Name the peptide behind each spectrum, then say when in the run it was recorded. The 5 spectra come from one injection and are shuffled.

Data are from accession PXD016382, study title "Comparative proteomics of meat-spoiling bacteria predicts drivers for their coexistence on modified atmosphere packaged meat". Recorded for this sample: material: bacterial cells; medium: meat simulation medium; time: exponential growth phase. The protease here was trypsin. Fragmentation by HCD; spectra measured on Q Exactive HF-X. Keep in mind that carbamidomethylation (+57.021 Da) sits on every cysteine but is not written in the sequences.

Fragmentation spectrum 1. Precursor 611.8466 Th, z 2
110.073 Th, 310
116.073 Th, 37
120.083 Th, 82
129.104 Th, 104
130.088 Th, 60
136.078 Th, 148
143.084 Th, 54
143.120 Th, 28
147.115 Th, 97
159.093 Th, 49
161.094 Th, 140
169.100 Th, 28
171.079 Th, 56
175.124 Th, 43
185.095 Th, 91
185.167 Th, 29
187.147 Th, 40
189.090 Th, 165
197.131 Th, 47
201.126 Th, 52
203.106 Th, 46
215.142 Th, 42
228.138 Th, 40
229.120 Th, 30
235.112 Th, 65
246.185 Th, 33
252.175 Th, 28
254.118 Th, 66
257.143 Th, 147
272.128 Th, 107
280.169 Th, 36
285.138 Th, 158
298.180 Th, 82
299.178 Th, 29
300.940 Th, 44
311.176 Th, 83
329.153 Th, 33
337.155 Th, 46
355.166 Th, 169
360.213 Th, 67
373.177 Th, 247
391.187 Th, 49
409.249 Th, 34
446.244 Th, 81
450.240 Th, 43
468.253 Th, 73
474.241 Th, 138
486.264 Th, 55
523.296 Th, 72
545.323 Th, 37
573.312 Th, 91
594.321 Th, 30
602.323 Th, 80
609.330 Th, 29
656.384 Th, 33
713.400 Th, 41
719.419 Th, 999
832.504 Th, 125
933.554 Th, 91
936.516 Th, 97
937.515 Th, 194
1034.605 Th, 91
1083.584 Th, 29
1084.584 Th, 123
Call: TSTTIPVNYVK
Chance of being right: 99%
Fragment ions: 719.42 = y6; 373.18 = b4-18; 189.09 = b2; 136.08 = Y immonium; 161.09 = a2; 474.24 = PVNY internal; 832.50 = y7; 272.13 = b3-18; 129.10 = y1-18; 147.12 = y1; 185.10 = TT-18 internal; 933.55 = y8; 573.31 = PVNYV internal; 1034.61 = y9; 311.18 = PVN internal; 523.30 = y4; 360.21 = y6^2; 130.09 = y1-17; 171.08 = b2-18; 486.26 = b5-18; 391.19 = b4; 197.13 = PV internal; 203.11 = TT internal; 215.14 = TI internal; 187.15 = TI-28 internal; 409.25 = y3; 246.19 = y2
Eluted at 41.3 min

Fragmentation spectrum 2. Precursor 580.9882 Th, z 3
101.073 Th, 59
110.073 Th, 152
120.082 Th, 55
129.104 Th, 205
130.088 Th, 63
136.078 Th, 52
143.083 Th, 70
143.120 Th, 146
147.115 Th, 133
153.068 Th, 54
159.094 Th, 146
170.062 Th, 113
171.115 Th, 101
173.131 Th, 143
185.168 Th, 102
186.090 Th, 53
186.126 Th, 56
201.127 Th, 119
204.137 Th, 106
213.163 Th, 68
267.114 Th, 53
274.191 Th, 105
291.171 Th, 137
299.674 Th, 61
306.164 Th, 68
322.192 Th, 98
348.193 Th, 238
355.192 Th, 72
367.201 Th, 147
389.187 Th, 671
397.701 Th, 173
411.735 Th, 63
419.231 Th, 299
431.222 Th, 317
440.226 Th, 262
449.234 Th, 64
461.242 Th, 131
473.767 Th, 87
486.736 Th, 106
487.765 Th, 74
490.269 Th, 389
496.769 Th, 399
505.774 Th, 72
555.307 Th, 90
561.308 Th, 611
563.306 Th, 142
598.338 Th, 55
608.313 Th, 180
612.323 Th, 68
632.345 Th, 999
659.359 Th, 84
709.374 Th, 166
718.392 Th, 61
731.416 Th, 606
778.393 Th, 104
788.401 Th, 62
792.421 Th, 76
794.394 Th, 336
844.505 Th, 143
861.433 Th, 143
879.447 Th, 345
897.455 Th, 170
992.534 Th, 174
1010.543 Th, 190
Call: AIHTTGQSTLVAAAAGSGK
Chance of being right: 99%
Fragment ions: 632.35 = y8; 561.31 = y7; 731.42 = y9; 496.77 = b10-18^2; 490.27 = y6; 879.45 = b9-18; 419.23 = y5; 440.23 = b9-18^2; 348.19 = y4; 129.10 = y1-18; 1010.54 = b10; 992.53 = b10-18; 897.46 = b9; 709.37 = b7; 110.07 = H immonium; 143.12 = VA-28 internal; 844.51 = y10; 563.31 = b6-18; 291.17 = y3; 147.12 = y1; 204.14 = y2; 778.39 = b8-18; 185.17 = LV-28 internal; 171.12 = VA internal; 322.19 = b3; 555.31 = b11^2; 355.19 = b7^2; 505.77 = b10^2; 143.08 = AA internal; 213.16 = LV internal; 449.23 = b9^2; 130.09 = y1-17; 101.07 = Q immonium; 186.13 = y2-18; 186.09 = GQ internal
Eluted at 34.9 min

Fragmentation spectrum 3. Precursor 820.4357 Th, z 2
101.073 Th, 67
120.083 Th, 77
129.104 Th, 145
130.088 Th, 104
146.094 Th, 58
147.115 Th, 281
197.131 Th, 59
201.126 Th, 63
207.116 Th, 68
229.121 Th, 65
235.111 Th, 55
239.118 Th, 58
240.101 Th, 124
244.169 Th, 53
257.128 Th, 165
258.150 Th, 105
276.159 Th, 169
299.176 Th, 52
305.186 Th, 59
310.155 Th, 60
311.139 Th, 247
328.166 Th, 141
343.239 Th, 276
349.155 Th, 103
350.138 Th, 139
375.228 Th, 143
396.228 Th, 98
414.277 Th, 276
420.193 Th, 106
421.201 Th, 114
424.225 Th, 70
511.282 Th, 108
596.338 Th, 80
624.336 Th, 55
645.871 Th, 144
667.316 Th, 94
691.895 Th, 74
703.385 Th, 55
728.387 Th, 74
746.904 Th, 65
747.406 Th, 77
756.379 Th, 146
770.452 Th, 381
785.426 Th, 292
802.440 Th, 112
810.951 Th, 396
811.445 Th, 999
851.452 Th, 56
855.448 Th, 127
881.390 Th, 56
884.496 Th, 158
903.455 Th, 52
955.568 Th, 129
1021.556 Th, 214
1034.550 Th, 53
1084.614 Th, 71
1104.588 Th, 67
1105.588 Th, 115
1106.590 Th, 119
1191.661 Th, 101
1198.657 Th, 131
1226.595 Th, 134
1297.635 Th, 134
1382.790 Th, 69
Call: FSDVGLHVGQADAPVK
Chance of being right: 99%
Fragment ions: 785.43 = y8; 147.12 = y1; 414.28 = y4; 343.24 = y3; 1021.56 = y10; 257.13 = GQA internal; 884.50 = y9; 756.38 = b7; 129.10 = y1-18; 645.87 = y13^2; 350.14 = b3; 1297.64 = b13; 1226.60 = b12; 855.45 = b8; 511.28 = y10^2; 130.09 = y1-17; 1191.66 = y12; 596.34 = y12^2; 747.41 = y15^2+i; 120.08 = F immonium; 728.39 = a7; 207.12 = a2; 101.07 = Q immonium; 746.90 = y15^2; 235.11 = b2; 703.39 = y14^2
Eluted at 41.4 min

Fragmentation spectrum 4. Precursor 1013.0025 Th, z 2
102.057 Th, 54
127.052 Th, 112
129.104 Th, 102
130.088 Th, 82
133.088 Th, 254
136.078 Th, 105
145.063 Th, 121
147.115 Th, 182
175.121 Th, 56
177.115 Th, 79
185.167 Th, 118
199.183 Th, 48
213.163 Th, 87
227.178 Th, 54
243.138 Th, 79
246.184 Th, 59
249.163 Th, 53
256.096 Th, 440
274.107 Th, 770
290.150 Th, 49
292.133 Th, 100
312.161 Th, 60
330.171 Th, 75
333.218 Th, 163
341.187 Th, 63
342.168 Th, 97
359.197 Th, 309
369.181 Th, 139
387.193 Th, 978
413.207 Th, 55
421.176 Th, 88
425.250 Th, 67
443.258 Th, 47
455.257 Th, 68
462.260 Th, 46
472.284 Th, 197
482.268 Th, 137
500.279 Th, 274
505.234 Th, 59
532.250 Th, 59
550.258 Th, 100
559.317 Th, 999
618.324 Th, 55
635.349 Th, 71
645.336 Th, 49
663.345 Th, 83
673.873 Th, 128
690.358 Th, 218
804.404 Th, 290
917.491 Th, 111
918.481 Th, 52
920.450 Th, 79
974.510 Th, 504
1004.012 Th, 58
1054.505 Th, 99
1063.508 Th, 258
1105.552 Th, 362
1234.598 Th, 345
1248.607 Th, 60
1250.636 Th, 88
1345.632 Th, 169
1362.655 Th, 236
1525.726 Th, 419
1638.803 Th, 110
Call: GSEIIYQEMGLNMPESVK
Chance of being right: 99%
Fragment ions: 559.32 = y5; 387.19 = b4; 274.11 = b3; 974.51 = y9; 256.10 = b3-18; 1525.73 = y13; 1105.55 = y10; 1234.60 = y11; 359.20 = a4; 804.40 = y7; 500.28 = b5; 1362.66 = y12; 690.36 = y6; 472.28 = a5; 147.12 = y1; 1345.63 = y12-17; 333.22 = y3; 369.18 = b4-18; 482.27 = b5-18; 145.06 = b2; 127.05 = b2-18; 917.49 = y8; 1638.80 = y14; 136.08 = Y immonium; 129.10 = y1-18; 292.13 = YQ internal; 421.18 = YQE internal; 663.35 = b6; 130.09 = y1-17; 243.14 = EI internal; 920.45 = b8; 330.17 = SEI internal; 635.35 = a6; 312.16 = SEI-18 internal; 246.18 = y2; 413.21 = PESV internal; 227.18 = II internal; 102.06 = E immonium; 645.34 = b6-18; 199.18 = II-28 internal; 443.26 = SEII internal; 462.26 = y4
Eluted at 54.7 min

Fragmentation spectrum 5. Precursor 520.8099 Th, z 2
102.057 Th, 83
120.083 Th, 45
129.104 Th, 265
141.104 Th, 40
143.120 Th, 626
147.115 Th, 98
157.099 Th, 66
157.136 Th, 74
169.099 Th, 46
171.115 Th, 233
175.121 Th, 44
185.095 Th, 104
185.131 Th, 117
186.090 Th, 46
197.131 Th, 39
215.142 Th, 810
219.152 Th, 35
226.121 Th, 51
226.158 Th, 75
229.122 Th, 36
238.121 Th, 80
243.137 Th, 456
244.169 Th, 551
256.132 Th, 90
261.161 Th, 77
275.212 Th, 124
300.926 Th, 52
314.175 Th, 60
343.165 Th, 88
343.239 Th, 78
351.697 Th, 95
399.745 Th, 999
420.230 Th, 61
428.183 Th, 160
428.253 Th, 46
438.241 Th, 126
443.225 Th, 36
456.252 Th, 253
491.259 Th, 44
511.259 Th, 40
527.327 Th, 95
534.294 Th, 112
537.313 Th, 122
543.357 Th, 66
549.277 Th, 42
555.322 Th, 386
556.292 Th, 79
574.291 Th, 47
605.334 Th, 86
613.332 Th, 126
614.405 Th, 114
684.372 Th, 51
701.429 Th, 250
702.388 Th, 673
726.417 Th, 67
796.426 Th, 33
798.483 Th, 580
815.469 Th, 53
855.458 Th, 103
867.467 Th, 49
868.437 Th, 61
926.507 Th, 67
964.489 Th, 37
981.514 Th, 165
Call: IEPSASLVPK
Chance of being right: 99%
Fragment ions: 399.75 = y8^2; 215.14 = a2; 798.48 = y8; 244.17 = y2; 243.14 = b2; 555.32 = PSASLV internal; 129.10 = y1-18; 456.25 = PSASL internal; 701.43 = y7; 147.12 = y1; 256.13 = PSA internal; 343.17 = PSAS internal; 102.06 = E immonium; 238.12 = PSA-18 internal; 343.24 = y3; 226.16 = y2-18; 543.36 = y5
Eluted at 40.8 min